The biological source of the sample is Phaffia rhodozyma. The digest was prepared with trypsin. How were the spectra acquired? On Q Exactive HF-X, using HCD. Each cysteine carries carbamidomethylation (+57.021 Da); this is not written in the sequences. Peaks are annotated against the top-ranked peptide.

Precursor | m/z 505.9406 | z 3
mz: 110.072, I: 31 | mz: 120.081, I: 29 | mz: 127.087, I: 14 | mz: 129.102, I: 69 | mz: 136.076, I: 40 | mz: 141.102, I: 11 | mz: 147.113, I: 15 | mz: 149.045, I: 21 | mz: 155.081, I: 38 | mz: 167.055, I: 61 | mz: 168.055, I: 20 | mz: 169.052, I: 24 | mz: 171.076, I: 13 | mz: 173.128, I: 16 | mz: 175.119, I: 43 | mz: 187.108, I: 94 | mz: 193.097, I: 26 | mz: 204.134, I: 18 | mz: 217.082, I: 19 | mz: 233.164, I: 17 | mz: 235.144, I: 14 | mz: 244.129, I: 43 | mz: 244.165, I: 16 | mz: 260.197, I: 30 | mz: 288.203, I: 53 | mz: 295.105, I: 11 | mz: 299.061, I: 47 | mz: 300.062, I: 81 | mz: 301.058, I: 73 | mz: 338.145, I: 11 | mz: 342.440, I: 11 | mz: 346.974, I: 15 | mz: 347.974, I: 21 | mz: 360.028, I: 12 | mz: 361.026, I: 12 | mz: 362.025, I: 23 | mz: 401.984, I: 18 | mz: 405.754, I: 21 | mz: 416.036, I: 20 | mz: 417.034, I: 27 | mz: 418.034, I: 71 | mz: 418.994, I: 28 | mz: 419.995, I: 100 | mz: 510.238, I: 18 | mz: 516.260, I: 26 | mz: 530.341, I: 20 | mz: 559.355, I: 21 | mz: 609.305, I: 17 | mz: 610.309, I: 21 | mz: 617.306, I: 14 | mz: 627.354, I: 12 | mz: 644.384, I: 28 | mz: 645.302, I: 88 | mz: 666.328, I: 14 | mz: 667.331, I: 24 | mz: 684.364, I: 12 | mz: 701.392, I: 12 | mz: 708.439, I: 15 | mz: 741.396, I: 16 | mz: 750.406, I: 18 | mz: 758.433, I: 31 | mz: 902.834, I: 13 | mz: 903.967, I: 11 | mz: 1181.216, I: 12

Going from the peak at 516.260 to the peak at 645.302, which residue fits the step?
The residue mass of glutamate (E) is 129.043, which matches the gap of 129.042.

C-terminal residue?
R (arginine).

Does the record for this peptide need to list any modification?
Yes, as follows: a diglycine remnant of ubiquitin on K9.

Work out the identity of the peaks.
175.119 y1+ +R, 288.203 y2+ +L, 530.341 y3+ +K[GG], 644.384 y4+ +N, 758.433 y5+ +N, 516.260 b4+, 645.302 b5+ +E, 627.354 y4-NH3+, 741.396 y5-NH3+, 617.306 a5+

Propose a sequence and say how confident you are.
{"MRVEEINNK[GG]LR": "99%"}

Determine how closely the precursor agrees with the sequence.
Theory gives m/z 505.9402; the error is then +0.8 ppm.